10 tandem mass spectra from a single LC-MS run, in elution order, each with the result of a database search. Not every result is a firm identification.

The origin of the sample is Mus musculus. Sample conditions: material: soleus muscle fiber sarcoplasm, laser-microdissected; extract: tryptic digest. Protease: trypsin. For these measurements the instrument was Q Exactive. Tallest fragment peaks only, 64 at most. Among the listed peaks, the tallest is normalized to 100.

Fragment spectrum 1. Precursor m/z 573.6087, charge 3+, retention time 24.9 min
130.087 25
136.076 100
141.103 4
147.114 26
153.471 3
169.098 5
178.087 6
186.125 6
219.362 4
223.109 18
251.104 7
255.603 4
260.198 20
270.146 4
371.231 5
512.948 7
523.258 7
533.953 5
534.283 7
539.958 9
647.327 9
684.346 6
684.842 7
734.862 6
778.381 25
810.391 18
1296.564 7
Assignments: 147.114 = y1+ +K | 260.198 = y2+ +I | 647.327 = y5+ +EEE | 810.391 = y6+ +Y | 684.346 = y10++ | 734.862 = y11++ +T | 778.381 = y12++ +S | 251.104 = b2+ +YS | 130.087 = y1-NH3+ | 371.231 = y3-H2O+ | 223.109 = a2+ | 136.076 = immonium Y | 684.842 = y10++ isotope
ID: YSTKEDK[Carbamidomethyl]YEEEIK
Probability: 20%
Could also be: YSTK[Carbamidomethyl]EDKYEEEIK (confidence 20%); YSTKE[Carbamidomethyl]DKYEEEIK (confidence 20%); YSTKED[Carbamidomethyl]KYEEEIK (confidence 15%); another sequence or form (confidence 25%)
These differ only in where the modification sits.

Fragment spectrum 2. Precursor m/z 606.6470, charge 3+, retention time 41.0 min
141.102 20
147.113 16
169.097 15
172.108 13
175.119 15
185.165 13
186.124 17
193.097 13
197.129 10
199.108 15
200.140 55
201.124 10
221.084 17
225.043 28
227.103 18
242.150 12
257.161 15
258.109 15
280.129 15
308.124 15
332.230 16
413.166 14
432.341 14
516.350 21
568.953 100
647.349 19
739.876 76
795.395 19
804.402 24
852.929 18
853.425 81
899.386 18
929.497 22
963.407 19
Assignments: 147.113 = y1+ +K | 332.230 = y2+ +K[Carbamidomethyl] | 739.876 = y12++ | 804.402 = y13++ +E | 852.929 = y14++ +P | 568.953 = y14+++ | 795.395 = y13-H2O++ | 413.166 = internal PEGE
ID: IPEGEKVDFDDIQK[Carbamidomethyl]K
Probability: 10%
Could also be: IPEGEK[Carbamidomethyl]VDFDDIQKK (confidence 5%); IPEGE[Carbamidomethyl]KVDFDDIQKK (confidence 5%); IPEGEKVDFD[Carbamidomethyl]DIQKK (confidence 5%); another sequence or form (confidence 75%)
These differ only in where the modification sits.

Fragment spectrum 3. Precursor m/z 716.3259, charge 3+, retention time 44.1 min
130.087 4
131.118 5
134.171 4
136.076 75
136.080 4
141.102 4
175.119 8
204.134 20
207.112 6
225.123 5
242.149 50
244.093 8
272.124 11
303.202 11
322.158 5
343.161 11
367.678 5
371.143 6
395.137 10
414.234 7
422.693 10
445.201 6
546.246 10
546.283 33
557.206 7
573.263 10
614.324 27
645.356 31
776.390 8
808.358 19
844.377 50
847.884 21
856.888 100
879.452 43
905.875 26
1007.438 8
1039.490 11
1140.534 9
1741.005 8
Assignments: 204.134 = y2+ +GK | 303.202 = y3+ +V | 546.283 = y5+ +NE | 645.356 = y6+ +V | 879.452 = y8+ +YA | 1039.490 = y9+ +C[Carbamidomethyl] | 1140.534 = y10+ +T | 272.124 = b2+ +[Carbamidomethyl]-VD | 844.377 = b8+ | 422.693 = b8++ | 1007.438 = b9+ +Y | 130.087 = y1-NH3+ | 414.234 = y4-H2O+ | 244.093 = internal NE | 343.161 = internal VNE | 395.137 = internal C[Carbamidomethyl]YA | 136.076 = immonium Y
ID: [Carbamidomethyl]-VDKGDSGQYTC[Carbamidomethyl]YAVNEVGK
Probability: 70%
Could also be: another sequence or form (confidence 30%)

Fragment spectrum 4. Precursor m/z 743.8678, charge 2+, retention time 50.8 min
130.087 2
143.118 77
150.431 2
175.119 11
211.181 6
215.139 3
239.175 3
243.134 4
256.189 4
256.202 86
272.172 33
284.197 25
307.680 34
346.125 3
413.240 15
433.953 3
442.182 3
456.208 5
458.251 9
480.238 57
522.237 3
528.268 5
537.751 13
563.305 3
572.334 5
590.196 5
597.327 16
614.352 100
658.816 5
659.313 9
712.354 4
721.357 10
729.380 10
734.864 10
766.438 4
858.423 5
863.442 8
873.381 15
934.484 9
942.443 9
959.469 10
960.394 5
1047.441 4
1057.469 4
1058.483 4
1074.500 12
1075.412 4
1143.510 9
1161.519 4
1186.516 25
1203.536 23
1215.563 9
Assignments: 175.119 = y1+ +R | 272.172 = y2+ +P | 614.352 = y4+ +WR | 729.380 = y5+ +D | 858.423 = y6+ +E | 959.469 = y7+ +T | 480.238 = y7++ | 1074.500 = y8+ +D | 537.751 = y8++ | 1203.536 = y9+ +E | 658.816 = y10++ +I | 284.197 = b2+ +[Carbamidomethyl]-LI | 413.240 = b3+ +E | 528.268 = b4+ +D | 873.381 = b7+ +TED | 1215.563 = b9+ +WR | 597.327 = y4-NH3+ | 712.354 = y5-NH3+ | 942.443 = y7-NH3+ | 1057.469 = y8-NH3+ | 1186.516 = y9-NH3+ | 143.118 = a1+ | 256.202 = a2+ | 734.864 = parent-H2O++ | 215.139 = internal IE-CO | 243.134 = internal IE | 346.125 = internal EDT
ID: [Carbamidomethyl]-LIEDTEDWRPR
Probability: 85%
Could also be: another sequence or form (confidence 15%)
Chemical formula: C64H99N19O22; Share of listed intensity explained: 79%

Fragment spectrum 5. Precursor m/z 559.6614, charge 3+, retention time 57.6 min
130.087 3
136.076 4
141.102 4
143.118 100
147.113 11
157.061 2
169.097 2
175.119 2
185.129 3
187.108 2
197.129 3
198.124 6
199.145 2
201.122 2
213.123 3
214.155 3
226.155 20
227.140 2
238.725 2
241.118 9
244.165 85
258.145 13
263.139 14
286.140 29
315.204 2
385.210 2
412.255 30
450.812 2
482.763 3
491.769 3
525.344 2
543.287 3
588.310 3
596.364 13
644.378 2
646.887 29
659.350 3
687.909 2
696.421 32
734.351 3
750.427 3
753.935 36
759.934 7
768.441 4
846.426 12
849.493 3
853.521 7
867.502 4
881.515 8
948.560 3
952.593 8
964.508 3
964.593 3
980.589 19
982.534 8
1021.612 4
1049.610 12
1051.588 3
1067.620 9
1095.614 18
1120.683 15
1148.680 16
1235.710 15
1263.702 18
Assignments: 147.113 = y1+ +K | 244.165 = y2+ +P | 315.204 = y3+ +A | 412.255 = y4+ +P | 525.344 = y5+ +L | 1120.683 = y10+ | 596.364 = y11++ +A | 646.887 = y12++ +T | 696.421 = y13++ +V | 753.935 = y14++ +D | 286.140 = b2+ +[Carbamidomethyl]-LD | 385.210 = b3+ +V | 1051.588 = b9+ | 130.087 = y1-NH3+ | 226.155 = y2-H2O+ | 227.140 = y2-NH3+ | 687.909 = y13-NH3++ | 143.118 = a1+ | 258.145 = a2+ | 141.102 = internal PA-CO | 169.097 = internal PA | 201.122 = internal VT
ID: [Carbamidomethyl]-LDVTARPIQTLPAPK
Probability: 85%
Could also be: another sequence or form (confidence 15%)
Chemical formula: C75H129N21O22; Share of listed intensity explained: 63%

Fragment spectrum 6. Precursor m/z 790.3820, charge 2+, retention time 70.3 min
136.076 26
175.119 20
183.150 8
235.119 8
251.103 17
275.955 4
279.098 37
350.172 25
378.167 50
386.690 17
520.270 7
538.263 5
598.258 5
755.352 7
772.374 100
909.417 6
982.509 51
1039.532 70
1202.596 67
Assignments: 175.119 = y1+ +R | 538.263 = y4+ +TFD | 772.374 = y6+ +PH | 386.690 = y6++ | 982.509 = y8+ +PI | 1039.532 = y9+ +G | 520.270 = y9++ | 1202.596 = y10+ +Y | 279.098 = b2+ +[Formyl]-SY | 378.167 = b3+ +V | 755.352 = y6-NH3+ | 251.103 = a2+ | 350.172 = a3+ | 235.119 = internal PH | 598.258 = internal PHTFD | 136.076 = immonium Y
ID: [Formyl]-SYVYGPIPHTFDR
Probability: 75%
Could also be: S[Formyl]YVYGPIPHTFDR (confidence 10%); another sequence or form (confidence 15%)
These differ only in where the modification sits.

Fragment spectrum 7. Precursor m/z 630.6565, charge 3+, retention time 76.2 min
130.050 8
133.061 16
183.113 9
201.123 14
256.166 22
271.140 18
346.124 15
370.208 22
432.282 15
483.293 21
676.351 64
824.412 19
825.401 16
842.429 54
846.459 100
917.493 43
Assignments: 432.282 = y4+ | 676.351 = y6+ +DE | 846.459 = y8+ +GL | 917.493 = y9+ +A | 256.166 = b2+ +[Formyl]-VK | 370.208 = b3+ +N | 483.293 = b4+ +L | 842.429 = b7+ +TEE | 201.123 = y2-NH3+ | 824.412 = b7-H2O+ | 825.401 = b7-NH3+ | 346.124 = internal DET
ID: [Formyl]-VKNLTEEMAGLDETIAK
Probability: 65%
Could also be: VK[Formyl]NLTEEMAGLDETIAK (confidence 20%)
These differ only in where the modification sits.

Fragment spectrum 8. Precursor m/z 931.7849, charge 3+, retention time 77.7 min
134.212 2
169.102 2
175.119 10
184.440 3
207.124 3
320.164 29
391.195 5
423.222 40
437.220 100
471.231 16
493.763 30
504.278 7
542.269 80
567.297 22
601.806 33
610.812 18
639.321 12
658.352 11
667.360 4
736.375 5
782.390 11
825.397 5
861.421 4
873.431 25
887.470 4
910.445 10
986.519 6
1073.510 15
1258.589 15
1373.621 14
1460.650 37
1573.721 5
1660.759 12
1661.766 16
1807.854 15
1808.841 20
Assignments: 175.119 = y1+ +R | 391.195 = y3+ +TD | 504.278 = y4+ +L | 782.390 = y6+ +FM | 910.445 = y7+ +Q | 1073.510 = y8+ +Y | 1258.589 = y10+ +NA | 1373.621 = y11+ +D | 1460.650 = y12+ +S | 1573.721 = y13+ +I | 1660.759 = y14+ +S | 471.231 = b3+ +[Carbamidomethyl]-RQE | 542.269 = b4+ +A | 639.321 = b5+ +P | 320.164 = b5++ | 736.375 = b6+ +P | 873.431 = b7+ +H | 437.220 = b7++ | 986.519 = b8+ +I | 493.763 = b8++ | 567.297 = b9++ +F | 610.812 = b10++ +S | 667.360 = b11++ +I | 825.397 = b14++ +SDN | 601.806 = b10-H2O++ | 658.352 = b11-H2O++ | 1661.766 = y14+ isotope
ID: [Carbamidomethyl]-RQEAPPHIFSISDNAYQFMLTDR
Probability: 70%
Could also be: another sequence or form (confidence 30%)

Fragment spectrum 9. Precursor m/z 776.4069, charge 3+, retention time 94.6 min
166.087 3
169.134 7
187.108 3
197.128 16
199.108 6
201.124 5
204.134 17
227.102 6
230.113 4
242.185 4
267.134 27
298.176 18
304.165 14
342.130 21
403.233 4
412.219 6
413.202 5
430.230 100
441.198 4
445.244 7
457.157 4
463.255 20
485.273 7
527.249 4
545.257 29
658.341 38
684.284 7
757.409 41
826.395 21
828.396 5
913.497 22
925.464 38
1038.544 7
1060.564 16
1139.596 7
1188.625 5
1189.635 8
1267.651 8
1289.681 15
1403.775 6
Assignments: 204.134 = y2+ +GK | 430.230 = y4+ +PE | 545.257 = y5+ +D | 658.341 = y6+ +L | 757.409 = y7+ +V | 913.497 = y8+ +K[Formyl] | 1060.564 = y9+ +F | 1188.625 = y11+ +GA | 1289.681 = y12+ +T | 242.185 = b2+ +LK | 485.273 = b5+ +GAD | 826.395 = b8+ +PED | 925.464 = b9+ +V | 1038.544 = b10+ +I | 1139.596 = b11+ +T | 1267.651 = b13+ +GA | 187.108 = y2-NH3+ | 412.219 = y4-H2O+ | 413.202 = y4-NH3+ | 527.249 = y5-H2O+ | 199.108 = internal PE-CO | 227.102 = internal PE | 230.113 = internal TGA | 304.165 = internal FK[Formyl] | 342.130 = internal DPE | 403.233 = internal FK[Formyl]V | 441.198 = internal PEDV | 457.157 = internal DPED
ID: LKGADPEDVITGAFK[Formyl]VLDPEGK
Probability: 90%
Could also be: none found
Chemical formula: C104H167N25O35; Share of listed intensity explained: 78%

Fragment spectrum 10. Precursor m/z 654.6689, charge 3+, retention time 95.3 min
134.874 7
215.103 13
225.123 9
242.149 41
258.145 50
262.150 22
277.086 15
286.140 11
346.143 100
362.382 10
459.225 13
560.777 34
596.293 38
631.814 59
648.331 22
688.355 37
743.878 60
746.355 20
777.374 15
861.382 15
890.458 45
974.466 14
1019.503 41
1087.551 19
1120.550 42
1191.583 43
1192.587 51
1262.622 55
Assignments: 262.150 = y2+ +SR | 648.331 = y5+ +KEE | 777.374 = y6+ +E | 890.458 = y7+ +L | 1019.503 = y8+ +E | 1120.550 = y9+ +T | 560.777 = y9++ | 1191.583 = y10+ +A | 596.293 = y10++ | 1262.622 = y11+ +A | 631.814 = y11++ | 688.355 = y12++ +I | 215.103 = b2+ +[Formyl]-SV | 346.143 = b3+ +M | 459.225 = b4+ +L | 743.878 = y13-NH3++ | 242.149 = internal LQ | 258.145 = internal EK | 1192.587 = y10+ isotope
ID: [Formyl]-SVMLQIAATELEKEESR
Probability: 70%
Could also be: S[Formyl]VMLQIAATELEKEESR (confidence 15%); another sequence or form (confidence 15%)
These differ only in where the modification sits.